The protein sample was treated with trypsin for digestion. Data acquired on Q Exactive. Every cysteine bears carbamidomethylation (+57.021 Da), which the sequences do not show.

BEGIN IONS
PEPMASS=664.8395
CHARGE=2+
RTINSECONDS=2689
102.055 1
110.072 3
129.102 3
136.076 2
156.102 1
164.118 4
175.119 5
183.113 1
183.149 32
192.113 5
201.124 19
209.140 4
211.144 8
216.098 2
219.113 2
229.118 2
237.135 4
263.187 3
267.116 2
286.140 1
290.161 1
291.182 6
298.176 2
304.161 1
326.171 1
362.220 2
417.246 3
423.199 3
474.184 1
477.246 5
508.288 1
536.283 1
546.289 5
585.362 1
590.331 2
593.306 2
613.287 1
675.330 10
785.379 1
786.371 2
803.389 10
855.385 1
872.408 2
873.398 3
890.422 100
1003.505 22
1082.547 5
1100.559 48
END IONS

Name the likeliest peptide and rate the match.
1. DIPISQEEIER, probability 99%

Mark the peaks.
890.422: y7, 1100.559: y9, 183.149: int. IP-CO, 1003.505: y8, 201.124: a2, 675.330: y5, 803.389: y6, 211.144: int. IP, 546.289: y4, 175.119: y1, 1082.547: y9-H2O, 873.398: y7-NH3, 417.246: y3, 872.408: y7-H2O, 298.176: a3, 786.371: y6-NH3, 216.098: int. SQ, 229.118: b2, 785.379: y6-H2O, 326.171: b3, 304.161: y2, 474.184: int. SQEE, 102.055: imm. E

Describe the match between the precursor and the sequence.
The m/z should be 664.8383 in theory, so the error is +1.9 ppm.

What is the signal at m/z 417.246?
The peak at m/z 417.246 is assigned to y3, which represents the last 3 residues (IER), charge 1+.

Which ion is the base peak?
m/z 890.422, ion y7, the last 7 residues (SQEEIER), charge 1+.

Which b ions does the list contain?
b2 and b3.